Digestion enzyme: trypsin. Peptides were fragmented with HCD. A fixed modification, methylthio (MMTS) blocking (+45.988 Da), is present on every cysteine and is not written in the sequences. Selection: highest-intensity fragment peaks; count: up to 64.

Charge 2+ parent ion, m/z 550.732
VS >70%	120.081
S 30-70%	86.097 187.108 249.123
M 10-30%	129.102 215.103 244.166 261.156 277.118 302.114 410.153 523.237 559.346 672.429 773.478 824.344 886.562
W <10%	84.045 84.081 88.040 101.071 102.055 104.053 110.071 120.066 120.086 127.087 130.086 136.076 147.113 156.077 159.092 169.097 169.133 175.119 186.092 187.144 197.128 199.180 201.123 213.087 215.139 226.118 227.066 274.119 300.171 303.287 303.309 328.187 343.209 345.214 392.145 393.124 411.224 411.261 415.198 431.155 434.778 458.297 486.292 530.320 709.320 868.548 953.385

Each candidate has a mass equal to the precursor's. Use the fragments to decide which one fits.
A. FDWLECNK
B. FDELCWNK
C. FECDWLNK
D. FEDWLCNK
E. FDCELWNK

Candidate D.

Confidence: confident, 99%
Peak annotations:
147.113,y1
261.156,y2
410.153,y3
523.237,y4
709.320,y5
824.344,y6
953.385,y7
277.118,b2
392.145,b3
129.102,y1-18
130.086,y1-17
393.124,y3-17
249.123,a2
274.119,internal DW-28
300.171,internal WL
302.114,internal DW
415.198,internal DWL
431.155,internal EDW
84.045,imm E-18
84.081,imm K-17
86.097,imm L/I
88.040,imm D
102.055,imm E
120.081,imm F
159.092,imm W
Probable co-eluting peptide: DVLTITLTPK, charge 2, m/z 550.83; its peaks: b2 215.103, y2 244.166, b3 328.187, y3 345.214, y4 458.297, y5 559.346, y6 672.429, y7 773.478, y8 886.562